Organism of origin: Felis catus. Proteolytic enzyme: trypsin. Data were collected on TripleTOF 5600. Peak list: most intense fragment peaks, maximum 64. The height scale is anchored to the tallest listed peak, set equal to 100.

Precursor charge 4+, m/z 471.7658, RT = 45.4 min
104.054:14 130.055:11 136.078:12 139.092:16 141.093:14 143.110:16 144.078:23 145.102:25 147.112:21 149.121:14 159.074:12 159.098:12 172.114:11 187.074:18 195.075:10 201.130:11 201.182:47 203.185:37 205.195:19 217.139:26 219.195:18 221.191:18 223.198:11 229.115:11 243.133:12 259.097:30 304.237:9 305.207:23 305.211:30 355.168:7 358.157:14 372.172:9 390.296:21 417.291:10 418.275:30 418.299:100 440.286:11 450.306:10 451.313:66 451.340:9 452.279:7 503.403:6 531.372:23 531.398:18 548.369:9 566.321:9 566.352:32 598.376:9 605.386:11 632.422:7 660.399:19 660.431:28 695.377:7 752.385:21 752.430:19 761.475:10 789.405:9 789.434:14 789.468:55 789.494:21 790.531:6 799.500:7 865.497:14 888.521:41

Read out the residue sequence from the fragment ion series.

From precursor m/z 471.7658 and charge 4+, the neutral mass comes to 1883.034 Da.

Reading the y ions from the C-terminus, with water plus a proton (19.018) as the start:
y1 451.313: +432.295 = K(+304.21)
y2 566.352: +115.039 = D
y3 695.377: +129.025 = E
y5 865.497: +170.120 = a gap (could be A + V, or G + L/I, in either order)
Interval from the last y ion to the full peptide (MH+): 1018.54 = residues left unassigned

b ladder, read from the N-terminal end, beginning with a proton (1.007):
b1 418.299: +417.292 = L/I with the terminal +304.21
b2 531.372: +113.073 = L/I
b3 660.431: +129.059 = E
b4 789.468: +129.037 = E
b5 888.521: +99.053 = V

b 888.521 plus y 865.497 differs from the neutral mass plus two protons by 131.03 = M

Partial sequence: (itraq8)-LLEEVM<gap 170.120>EDK(itraq8). L is written for L/I.

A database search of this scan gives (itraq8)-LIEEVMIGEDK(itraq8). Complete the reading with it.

170.120 Da is IG, whose residues add up to 170.106.
Whole peptide: calculated 1883.054 Da, measured 1883.034.

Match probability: 0.99
Annotation: [(451.31, "y1"), (566.35, "y2"), (695.38, "y3"), (865.50, "y5"), (418.30, "b1"), (531.37, "b2"), (660.43, "b3"), (789.47, "b4"), (888.52, "b5"), (390.30, "a1"), (632.42, "a3"), (761.48, "a4"), (104.05, "imm(M)"), (305.21, "whole tag")]